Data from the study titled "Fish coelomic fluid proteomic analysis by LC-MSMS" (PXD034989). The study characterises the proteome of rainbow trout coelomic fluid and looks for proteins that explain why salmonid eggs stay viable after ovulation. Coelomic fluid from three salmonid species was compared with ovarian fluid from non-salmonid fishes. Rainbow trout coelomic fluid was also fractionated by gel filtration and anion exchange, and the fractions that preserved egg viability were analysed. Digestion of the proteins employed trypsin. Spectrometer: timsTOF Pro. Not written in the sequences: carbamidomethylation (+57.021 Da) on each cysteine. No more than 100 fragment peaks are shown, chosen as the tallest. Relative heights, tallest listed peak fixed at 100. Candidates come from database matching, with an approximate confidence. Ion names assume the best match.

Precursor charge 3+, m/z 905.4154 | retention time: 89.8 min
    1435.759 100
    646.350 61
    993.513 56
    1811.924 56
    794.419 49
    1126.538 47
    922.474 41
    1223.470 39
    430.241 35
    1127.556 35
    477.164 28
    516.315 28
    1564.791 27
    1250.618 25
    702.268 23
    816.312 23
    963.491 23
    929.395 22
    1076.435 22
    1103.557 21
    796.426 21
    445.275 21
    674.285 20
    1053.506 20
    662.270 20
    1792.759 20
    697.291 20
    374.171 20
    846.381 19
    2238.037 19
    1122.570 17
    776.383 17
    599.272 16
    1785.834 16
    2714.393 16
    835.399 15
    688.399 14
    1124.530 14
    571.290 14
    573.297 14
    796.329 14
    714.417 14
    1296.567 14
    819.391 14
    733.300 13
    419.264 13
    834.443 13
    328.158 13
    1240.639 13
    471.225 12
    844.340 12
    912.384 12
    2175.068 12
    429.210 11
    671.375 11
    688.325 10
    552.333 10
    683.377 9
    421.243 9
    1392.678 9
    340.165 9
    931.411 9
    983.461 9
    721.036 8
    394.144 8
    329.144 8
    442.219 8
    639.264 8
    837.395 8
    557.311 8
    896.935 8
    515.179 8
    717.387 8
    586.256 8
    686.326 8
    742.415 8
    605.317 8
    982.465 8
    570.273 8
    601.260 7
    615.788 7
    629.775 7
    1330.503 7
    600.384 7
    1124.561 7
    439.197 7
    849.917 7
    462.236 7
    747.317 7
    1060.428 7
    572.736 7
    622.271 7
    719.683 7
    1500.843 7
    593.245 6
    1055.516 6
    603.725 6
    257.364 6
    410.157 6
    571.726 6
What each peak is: 445.275 (y4) | 516.315 (y5) | 794.419 (y7) | 922.474 (y8) | 993.513 (y9) | 1250.618 (y11) | 1392.678 (y13) | 1785.834 (y16) | 2238.037 (y20) | 477.164 (b4) | 702.268 (b6) | 816.312 (b7) | 929.395 (b8) | 1076.435 (b9) | 1223.470 (b10) | 1792.759 (b16) | 688.325 (y13-NH3 2+) | 912.384 (b8-NH3) | 328.158 (QAQ internal) | 329.144 (AEQ internal) | 394.144 (M[+15.9949]M[+15.9949]V internal) | 747.317 (PQNLM[+15.9949]M[+15.9949] internal)
Peptide: TMEDPQNLM[+15.9949]M[+15.9949]VAAEQAQFMANLAK
Probability: 99%
Modifications: oxidation on M9 and oxidation on M10 | Molecular formula: C113H184N30O39S4 | Mass error: +0.9 ppm | Matched intensity: 30% | Bond coverage: 13 of 23 | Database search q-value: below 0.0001 | Protein match: Catechol O-methyltransferase domain-containing protein 1 (LOC113057174, A0A6P6L6G7) | Residues: 52-75 | Observed mass: 2713.224 Da | Residues the ladder does not order: T1-D4, P5-Q6, E14-Q15, F18-M19, N21-K24